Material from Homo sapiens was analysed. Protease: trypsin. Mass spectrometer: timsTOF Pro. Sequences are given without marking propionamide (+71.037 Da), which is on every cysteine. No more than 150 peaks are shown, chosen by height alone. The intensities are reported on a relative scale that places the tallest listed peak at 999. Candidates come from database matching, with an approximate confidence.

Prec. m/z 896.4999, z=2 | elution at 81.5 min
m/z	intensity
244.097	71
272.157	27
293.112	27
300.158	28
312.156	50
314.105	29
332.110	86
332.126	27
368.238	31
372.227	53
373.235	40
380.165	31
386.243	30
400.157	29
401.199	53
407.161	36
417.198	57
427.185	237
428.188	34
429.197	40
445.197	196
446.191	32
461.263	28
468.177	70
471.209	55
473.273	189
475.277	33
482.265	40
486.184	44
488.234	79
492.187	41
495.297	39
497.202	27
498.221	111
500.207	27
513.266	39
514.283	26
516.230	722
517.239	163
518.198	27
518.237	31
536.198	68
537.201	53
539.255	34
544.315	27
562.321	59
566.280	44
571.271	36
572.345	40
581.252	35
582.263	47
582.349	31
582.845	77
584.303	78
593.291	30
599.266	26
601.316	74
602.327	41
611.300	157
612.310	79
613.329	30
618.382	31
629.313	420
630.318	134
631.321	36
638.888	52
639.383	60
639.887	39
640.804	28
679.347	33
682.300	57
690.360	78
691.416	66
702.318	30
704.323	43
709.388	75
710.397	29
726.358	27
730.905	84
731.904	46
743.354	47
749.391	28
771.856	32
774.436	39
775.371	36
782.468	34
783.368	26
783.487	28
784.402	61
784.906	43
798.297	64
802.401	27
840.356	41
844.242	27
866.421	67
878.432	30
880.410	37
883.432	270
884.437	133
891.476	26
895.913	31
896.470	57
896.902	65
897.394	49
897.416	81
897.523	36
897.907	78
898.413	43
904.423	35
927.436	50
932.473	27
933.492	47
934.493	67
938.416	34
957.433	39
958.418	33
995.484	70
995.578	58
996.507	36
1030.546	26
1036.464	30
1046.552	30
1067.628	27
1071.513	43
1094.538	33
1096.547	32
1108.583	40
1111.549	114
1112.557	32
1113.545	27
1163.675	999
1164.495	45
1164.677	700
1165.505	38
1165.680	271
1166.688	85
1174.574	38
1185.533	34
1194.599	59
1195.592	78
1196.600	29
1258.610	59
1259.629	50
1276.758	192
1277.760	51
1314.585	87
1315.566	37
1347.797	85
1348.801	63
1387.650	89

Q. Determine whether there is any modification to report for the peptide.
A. Modifications to report: none.

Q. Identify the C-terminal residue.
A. Residue: lysine (K).

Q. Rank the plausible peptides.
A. DESLALPAVNPLVTPQK
Posterior probability: 0.99
Lower-ranked matches: nothing close

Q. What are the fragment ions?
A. y11 1163.675, b5 516.230, y11+i 1164.677, b6 629.313, y11+2i 1165.680, b4-H2O 427.185, b4 445.197, y12 1276.758, y4 473.273, b6-H2O 611.300, b6+i 630.318, b5-H2O 498.221, b3 332.110, y13 1347.797, y11+3i 1166.688, a5 488.234, a6 601.316, y13+i 1348.801, y9 995.578, a4 417.198, y3 372.227, y12²⁺ 638.888, y12+i 1277.760, y5 572.345, b6+2i 631.321, b4-H2O+i 428.188, y7 782.468, y11²⁺ 582.349, b7 726.358
Looks chimeric with: DAGYEFDICFTSVQK/2 at m/z 897.41, with b5 536.198, y5 562.321, y6 709.388, b7 798.297, y7 883.432, y9 1111.549, y10 1258.610, y11 1387.650